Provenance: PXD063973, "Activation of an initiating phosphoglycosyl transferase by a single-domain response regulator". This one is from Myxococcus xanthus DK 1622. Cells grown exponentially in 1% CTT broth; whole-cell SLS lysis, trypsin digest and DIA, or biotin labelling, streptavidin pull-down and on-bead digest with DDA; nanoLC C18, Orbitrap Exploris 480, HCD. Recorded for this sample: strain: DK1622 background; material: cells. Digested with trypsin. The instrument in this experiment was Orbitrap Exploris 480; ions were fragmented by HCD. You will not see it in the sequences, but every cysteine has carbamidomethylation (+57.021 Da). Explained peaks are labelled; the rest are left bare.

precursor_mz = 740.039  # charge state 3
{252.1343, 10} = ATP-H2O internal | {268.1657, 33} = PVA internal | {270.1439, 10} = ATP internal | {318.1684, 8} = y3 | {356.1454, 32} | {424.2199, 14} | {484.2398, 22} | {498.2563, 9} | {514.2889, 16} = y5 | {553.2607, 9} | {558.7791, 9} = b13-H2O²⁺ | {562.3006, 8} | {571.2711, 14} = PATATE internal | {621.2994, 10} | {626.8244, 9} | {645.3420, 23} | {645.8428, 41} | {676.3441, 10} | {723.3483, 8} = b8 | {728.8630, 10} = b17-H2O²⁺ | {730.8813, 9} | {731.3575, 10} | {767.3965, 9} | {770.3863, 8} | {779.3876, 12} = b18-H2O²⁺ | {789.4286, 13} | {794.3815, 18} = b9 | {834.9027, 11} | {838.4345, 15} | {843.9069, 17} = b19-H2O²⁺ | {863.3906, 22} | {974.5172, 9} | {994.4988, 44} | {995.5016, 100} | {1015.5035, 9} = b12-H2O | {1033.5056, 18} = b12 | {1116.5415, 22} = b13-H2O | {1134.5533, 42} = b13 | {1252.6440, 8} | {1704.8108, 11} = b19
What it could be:
  EAATAAAHAPAATPATATEPVAVE (0.90)
Mods: none
Monoisotopic mass: 2217.0913 Da
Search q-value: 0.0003
Protein's organism: Myxococcus xanthus
Observed mass: 2217.095 Da
Residues whose order the peaks leave open: E1-H8, P10-A12, P14-E19, P20-V21, A22-E24